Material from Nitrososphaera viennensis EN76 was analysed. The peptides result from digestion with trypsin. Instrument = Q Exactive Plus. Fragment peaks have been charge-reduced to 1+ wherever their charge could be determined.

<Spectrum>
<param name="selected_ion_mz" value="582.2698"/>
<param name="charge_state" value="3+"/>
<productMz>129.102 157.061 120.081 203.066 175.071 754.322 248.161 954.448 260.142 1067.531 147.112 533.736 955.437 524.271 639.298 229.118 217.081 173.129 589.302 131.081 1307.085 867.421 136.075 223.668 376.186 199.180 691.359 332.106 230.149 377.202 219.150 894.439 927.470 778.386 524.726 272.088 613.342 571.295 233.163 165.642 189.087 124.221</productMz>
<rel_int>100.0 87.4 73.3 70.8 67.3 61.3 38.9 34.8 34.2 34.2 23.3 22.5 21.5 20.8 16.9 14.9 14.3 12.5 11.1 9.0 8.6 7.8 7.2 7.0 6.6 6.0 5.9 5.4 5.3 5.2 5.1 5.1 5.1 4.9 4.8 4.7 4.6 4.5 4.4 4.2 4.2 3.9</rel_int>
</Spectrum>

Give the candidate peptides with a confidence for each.
- SDSEMKISIDDFETK (0.99)

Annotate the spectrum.
147.112 → y(1)
248.161 → y(2)
377.202 → y(3)
524.271 → y(4)
639.298 → y(5)
754.322 → y(6)
954.448 → y(8)
1067.531 → y(9)
203.066 → b(2)
129.102 → y(1)-H2O
230.149 → y(2)-H2O
589.302 → y(10)-H2O++
272.088 → b(3)-H2O
175.071 → a(2)
189.087 → internal-SE-CO
217.081 → internal-SE
229.118 → internal-ID
260.142 → internal-MK
332.106 → internal-DSE
120.081 → Imm-F

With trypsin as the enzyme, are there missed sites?
1 altogether: after K6.

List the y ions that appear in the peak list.
y1, y2, y3, y4, y5, y6, y8 and y9.

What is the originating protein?
Small ribosomal subunit protein uS2 (rps2p, A0A060HFP8), residues 217 to 231.

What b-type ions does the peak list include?
b2.